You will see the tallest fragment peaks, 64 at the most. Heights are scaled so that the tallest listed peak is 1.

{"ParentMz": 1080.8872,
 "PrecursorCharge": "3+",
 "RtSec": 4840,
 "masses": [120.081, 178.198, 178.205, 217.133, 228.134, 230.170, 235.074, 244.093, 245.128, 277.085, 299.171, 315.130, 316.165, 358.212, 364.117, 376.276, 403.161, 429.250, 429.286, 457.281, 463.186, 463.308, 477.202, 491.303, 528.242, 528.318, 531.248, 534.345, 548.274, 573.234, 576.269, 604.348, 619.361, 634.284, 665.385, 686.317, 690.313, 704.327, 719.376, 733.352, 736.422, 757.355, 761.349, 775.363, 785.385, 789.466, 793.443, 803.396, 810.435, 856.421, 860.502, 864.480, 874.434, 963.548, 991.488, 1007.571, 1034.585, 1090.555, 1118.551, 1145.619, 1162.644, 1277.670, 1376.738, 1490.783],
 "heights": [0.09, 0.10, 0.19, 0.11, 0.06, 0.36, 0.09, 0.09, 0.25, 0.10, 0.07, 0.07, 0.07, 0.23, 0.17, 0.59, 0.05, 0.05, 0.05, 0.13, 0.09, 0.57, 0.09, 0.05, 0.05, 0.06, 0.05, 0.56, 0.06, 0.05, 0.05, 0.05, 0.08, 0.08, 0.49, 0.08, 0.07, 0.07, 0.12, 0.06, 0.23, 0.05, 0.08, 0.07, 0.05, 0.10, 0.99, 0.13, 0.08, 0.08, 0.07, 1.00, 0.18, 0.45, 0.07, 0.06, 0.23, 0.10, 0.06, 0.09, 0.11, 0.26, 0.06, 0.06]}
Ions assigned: y1 +K(+229.16) at 376.276 | y2 +S at 463.308 | y3 +A at 534.345 | y4 +M at 665.385 | y5 +A at 736.422 | y6 +G at 793.443 | y7 +A at 864.480 | y8 +V at 963.548 | y9 +A at 1034.585 | y10 +Q at 1162.644 | y11 +D at 1277.670 | y12 +V at 1376.738 | y13 +N at 1490.783 | b4 at 463.186 | b5 +L at 576.269 | b7 +GG at 690.313 | b8 +L at 803.396 | b9 +A at 874.434 | b11 +PF at 1118.551 | y10-NH3 at 1145.619 | b8-H2O at 785.385 | b9-CH4SO at 810.435 | b9-H2O at 856.421 | a5 at 548.274 | a11 at 1090.555 | PF-CO internal at 217.133 | LGG internal at 228.134 | SM(+15.99) internal at 235.074 | DQ internal at 244.093 | PF internal at 245.128 | M(+15.99)E internal at 277.085 | QAV internal at 299.171 | DQA internal at 315.130 | APF internal at 316.165 | PFI internal at 358.212 | SM(+15.99)E internal at 364.117 | LAPF internal at 429.250 | PFIV internal at 457.281 | SM(+15.99)EL internal at 477.202 | PFIVF internal at 604.348 | PFIVFD internal at 719.376 | immonium F at 120.081 | tag ion at 230.170
Match: VSM(+15.99)ELGGLAPFIVFDSANVDQAVAGAMASK(+229.16)
Match confidence: high
Mods: oxidation on M3 and a TMT 6/10/11-plex tag on K30
Elemental formula: C140[13C]4H231N34[15N]O45S2
Precursor error: -0.4 ppm
Backbone bonds with an ion: 19 of 29
From protein: Succinate-semialdehyde dehydrogenase, mitochondrial (Aldh5a1, Q8BWF0)
Location: 291-320
Stretches of unproven order: V1-E4, P10-F11, I12-A17

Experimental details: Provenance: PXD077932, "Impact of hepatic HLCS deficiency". The analysed material came from Mus musculus. The sample: run type: fraction series; material: liver; genotype: Hlcs floxed; time: 24 h fasted; tmt mix: eGFP-injected control and iCre-injected Hlcs liver knockout; fraction: 7. Proteolysis was carried out with trypsin. Mass spectrometer Orbitrap Fusion Lumos, fragmentation HCD.